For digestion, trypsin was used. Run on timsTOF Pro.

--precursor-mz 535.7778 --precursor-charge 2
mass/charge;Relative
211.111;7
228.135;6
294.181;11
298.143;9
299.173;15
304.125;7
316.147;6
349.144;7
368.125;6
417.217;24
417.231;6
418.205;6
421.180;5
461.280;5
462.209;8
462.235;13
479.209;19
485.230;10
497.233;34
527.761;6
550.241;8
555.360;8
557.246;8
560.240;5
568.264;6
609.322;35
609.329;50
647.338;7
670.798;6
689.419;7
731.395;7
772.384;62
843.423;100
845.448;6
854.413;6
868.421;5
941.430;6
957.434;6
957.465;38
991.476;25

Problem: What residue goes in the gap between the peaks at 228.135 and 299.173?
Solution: gap=71.038; residue=alanine (A); residue mass=71.037

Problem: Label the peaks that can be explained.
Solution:
294.18: y2
609.32: y5
772.38: y6
843.42: y7
957.47: y8
228.14: b2
299.17: b3
462.24: b4
479.21: y4-NH3
211.11: b2-NH3

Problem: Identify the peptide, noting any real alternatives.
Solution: LNAYISDFK
Posterior probability: 99%

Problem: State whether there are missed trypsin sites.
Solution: No.